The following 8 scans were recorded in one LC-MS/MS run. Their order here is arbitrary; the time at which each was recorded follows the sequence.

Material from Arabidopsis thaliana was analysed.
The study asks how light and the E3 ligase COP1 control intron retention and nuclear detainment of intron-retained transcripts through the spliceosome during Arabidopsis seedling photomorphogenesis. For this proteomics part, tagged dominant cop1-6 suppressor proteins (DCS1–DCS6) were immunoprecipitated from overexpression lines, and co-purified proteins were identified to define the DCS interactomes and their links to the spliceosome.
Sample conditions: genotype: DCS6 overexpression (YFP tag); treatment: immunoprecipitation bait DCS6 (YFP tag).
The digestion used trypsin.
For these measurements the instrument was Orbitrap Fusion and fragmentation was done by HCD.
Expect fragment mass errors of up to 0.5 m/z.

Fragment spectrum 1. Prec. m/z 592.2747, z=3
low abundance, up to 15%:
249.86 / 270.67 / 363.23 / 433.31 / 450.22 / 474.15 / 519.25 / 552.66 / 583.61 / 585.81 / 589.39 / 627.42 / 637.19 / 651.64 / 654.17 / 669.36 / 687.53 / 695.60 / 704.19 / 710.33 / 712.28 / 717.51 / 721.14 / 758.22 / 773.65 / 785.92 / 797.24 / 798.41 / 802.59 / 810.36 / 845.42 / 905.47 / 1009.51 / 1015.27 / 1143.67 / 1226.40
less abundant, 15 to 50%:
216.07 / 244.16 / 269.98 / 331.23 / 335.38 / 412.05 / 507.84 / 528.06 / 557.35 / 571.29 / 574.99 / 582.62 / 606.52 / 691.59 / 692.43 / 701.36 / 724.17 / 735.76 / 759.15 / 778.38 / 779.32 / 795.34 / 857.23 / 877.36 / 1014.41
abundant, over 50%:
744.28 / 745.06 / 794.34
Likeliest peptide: STVSQEEHVSGDTSSPK
Match confidence: secure
Marked peaks: 244.16 -> y2; 331.23 -> y3; 507.84 -> y10^2; 519.25 -> y5; 571.29 -> b11^2; 637.19 -> y12^2; 744.28 -> y14^2; 778.38 -> y8; 779.32 -> y8 iso1; 794.34 -> y15^2; 877.36 -> y9; 1014.41 -> y10; 1015.27 -> y10 iso1; 1143.67 -> y11
RT: 23.8 min

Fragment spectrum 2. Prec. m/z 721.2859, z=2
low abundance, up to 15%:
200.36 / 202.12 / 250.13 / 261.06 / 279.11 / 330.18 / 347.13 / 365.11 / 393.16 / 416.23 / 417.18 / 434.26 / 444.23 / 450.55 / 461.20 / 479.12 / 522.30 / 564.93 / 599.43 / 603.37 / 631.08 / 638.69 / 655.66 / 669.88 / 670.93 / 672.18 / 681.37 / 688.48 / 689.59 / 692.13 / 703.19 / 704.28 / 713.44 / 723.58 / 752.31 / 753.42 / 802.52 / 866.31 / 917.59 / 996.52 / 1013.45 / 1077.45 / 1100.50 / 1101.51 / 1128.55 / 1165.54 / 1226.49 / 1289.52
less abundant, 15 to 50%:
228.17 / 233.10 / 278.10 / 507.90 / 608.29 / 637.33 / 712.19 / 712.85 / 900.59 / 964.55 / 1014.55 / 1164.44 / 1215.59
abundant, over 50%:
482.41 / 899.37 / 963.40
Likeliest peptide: YNSNPNDEDAM(ox)R
Match confidence: secure
Marked peaks: 250.13 -> a2; 261.06 -> b2-17; 278.10 -> b2; 347.13 -> b3-18; 365.11 -> b3; 393.16 -> y3; 461.20 -> b4-18; 479.12 -> b4; 482.41 -> y8^2; 637.33 -> y5; 672.18 -> b6-18; 712.19 -> precursor-18^2; 752.31 -> y6; 753.42 -> y6 iso1; 866.31 -> y7; 963.40 -> y8; 964.55 -> y8 iso1; 1077.45 -> y9; 1164.44 -> y10; 1165.54 -> y10 iso1
RT: 21.5 min

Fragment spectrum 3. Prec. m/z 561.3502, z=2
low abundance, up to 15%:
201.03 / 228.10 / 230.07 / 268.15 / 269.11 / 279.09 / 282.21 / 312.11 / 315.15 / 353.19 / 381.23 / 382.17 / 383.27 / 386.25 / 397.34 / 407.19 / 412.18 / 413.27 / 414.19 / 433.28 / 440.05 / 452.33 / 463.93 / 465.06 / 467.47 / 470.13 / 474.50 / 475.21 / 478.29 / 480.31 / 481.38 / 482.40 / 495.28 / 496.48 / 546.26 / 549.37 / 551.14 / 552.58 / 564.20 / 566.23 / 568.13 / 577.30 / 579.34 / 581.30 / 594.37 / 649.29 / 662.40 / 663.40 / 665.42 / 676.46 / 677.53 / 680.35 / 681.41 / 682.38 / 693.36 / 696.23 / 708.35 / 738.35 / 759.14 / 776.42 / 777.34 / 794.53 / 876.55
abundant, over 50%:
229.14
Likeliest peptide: VTVNPGLLVPL
Match confidence: secure
Marked peaks: 201.03 -> b2; 229.14 -> y2; 282.21 -> b3-18; 386.25 -> a4; 397.34 -> b4-17; 414.19 -> b4; 681.41 -> b7; 682.38 -> b7 iso1; 776.42 -> b8-18; 777.34 -> b8-17; 794.53 -> b8; 876.55 -> b9-17
RT: 81.8 min

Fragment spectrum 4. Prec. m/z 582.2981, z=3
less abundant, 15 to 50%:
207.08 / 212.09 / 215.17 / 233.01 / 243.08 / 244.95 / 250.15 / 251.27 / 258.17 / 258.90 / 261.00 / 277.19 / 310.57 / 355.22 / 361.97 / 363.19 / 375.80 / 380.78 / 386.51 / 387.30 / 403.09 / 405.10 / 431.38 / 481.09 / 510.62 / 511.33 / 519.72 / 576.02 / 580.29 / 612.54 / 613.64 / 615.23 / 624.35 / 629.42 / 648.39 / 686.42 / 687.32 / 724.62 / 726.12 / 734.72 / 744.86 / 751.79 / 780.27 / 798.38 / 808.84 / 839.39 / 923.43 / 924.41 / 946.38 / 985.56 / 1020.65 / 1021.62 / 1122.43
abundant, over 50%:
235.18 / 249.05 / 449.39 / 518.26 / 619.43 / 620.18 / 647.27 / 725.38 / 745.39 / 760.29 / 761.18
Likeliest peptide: FEPHLTPYIELEEK
Match confidence: secure
Marked peaks: 249.05 -> a2; 277.19 -> b2; 380.78 -> y6^2; 405.10 -> y3; 510.62 -> y8^2; 518.26 -> y4; 624.35 -> b5; 647.27 -> y5; 648.39 -> y5 iso1; 686.42 -> y11^2; 725.38 -> b6; 760.29 -> y6; 761.18 -> y6 iso1; 923.43 -> y7; 985.56 -> b8; 1020.65 -> y8; 1021.62 -> y8 iso1
RT: 59.3 min

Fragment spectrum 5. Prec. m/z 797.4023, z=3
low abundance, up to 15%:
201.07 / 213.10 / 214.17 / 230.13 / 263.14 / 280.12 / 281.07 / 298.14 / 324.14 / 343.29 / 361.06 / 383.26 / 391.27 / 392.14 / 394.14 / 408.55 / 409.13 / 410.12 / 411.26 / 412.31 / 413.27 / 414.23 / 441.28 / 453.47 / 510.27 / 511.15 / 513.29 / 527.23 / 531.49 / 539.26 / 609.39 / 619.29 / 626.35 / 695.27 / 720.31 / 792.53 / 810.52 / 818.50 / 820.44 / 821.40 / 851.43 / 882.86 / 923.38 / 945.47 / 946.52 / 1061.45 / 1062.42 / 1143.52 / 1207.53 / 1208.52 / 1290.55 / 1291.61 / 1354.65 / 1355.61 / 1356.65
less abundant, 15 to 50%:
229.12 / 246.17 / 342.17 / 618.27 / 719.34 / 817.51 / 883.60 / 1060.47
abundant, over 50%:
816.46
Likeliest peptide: VELVANPSIIFM(ox)DEPTSGLDAR
Match confidence: secure
Marked peaks: 201.07 -> a2; 229.12 -> b2; 246.17 -> y2; 324.14 -> b3-18; 342.17 -> b3; 361.06 -> y3; 413.27 -> a4; 441.28 -> b4; 513.29 -> y5-18; 609.39 -> b6-17; 618.27 -> y6; 619.29 -> y6 iso1; 626.35 -> b6; 719.34 -> y7; 720.31 -> y7 iso1; 810.52 -> b8; 816.46 -> y8; 817.51 -> y8 iso1; 882.86 -> y16^2; 923.38 -> b9; 945.47 -> y9; 946.52 -> y9 iso1; 1060.47 -> y10; 1061.45 -> y10 iso1; 1207.53 -> y11; 1208.52 -> y11 iso1; 1354.65 -> y12; 1355.61 -> y12 iso1
RT: 73.8 min

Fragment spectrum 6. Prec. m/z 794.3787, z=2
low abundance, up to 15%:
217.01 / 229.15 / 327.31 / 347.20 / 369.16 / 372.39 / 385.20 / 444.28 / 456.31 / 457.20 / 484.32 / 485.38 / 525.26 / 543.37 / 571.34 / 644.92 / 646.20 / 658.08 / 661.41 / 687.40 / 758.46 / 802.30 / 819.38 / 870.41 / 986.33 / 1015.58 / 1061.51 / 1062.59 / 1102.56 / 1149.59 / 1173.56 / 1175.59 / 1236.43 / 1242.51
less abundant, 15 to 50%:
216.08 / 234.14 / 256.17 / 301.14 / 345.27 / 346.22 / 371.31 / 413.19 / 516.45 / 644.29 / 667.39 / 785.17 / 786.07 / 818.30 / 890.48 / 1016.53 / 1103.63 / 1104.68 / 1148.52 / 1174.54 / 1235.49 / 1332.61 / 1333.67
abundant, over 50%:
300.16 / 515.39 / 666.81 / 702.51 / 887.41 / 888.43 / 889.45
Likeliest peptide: AIAPSSGDSDGDPAISK
Match confidence: secure
Marked peaks: 216.08 -> y2-18; 234.14 -> y2; 256.17 -> b3; 347.20 -> y3; 515.39 -> y5; 516.45 -> y5 iso1; 666.81 -> y14^2; 687.40 -> y7; 702.51 -> y15^2; 785.17 -> precursor-18^2; 802.30 -> y8; 889.45 -> y9; 890.48 -> y9 iso1; 1061.51 -> y11; 1062.59 -> y11 iso1; 1148.52 -> y12; 1149.59 -> y12 iso1; 1235.49 -> y13; 1236.43 -> y13 iso1; 1332.61 -> y14; 1333.67 -> y14 iso1
RT: 33.5 min

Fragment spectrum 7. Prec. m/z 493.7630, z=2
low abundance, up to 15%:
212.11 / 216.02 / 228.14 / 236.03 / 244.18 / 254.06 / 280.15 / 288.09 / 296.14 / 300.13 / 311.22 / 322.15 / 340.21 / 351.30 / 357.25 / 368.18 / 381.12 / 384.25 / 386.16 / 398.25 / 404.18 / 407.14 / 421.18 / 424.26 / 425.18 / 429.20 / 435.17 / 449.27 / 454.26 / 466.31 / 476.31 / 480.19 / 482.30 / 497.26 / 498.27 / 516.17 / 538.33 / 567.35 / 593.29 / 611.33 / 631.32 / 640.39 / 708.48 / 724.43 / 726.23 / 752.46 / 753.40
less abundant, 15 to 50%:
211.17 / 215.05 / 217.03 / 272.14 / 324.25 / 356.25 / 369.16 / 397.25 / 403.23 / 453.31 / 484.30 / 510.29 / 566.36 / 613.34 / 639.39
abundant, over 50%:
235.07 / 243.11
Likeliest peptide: IELPLWTD
Match confidence: probable
Marked peaks: 215.05 -> a2; 235.07 -> y2; 243.11 -> b2; 356.25 -> b3; 421.18 -> y3; 453.31 -> b4; 454.26 -> b4 iso1; 516.17 -> y4-18; 566.36 -> b5; 567.35 -> b5 iso1; 613.34 -> y5-18; 631.32 -> y5; 724.43 -> a6; 752.46 -> b6
RT: 79.4 min

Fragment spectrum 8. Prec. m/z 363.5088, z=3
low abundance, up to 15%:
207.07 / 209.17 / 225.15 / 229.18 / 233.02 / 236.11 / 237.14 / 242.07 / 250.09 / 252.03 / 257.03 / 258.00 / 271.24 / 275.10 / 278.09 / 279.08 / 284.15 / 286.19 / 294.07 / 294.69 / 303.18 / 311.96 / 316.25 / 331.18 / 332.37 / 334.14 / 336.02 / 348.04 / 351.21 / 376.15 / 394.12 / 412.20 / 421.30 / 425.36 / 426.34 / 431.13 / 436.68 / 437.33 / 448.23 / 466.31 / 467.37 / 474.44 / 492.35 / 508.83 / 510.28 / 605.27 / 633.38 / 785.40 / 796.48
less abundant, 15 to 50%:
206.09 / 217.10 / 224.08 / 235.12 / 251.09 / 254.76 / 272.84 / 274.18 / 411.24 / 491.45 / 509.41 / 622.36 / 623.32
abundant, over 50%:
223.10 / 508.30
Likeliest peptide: SESYNPHVR
Match confidence: secure
Marked peaks: 206.09 -> y3^2; 217.10 -> b2; 254.76 -> y4^2; 274.18 -> y2; 311.96 -> y5^2; 411.24 -> y3; 412.20 -> y3 iso1; 436.68 -> y7^2; 508.30 -> y4; 605.27 -> y5-17; 622.36 -> y5; 623.32 -> y5 iso1; 785.40 -> y6
RT: 22.2 min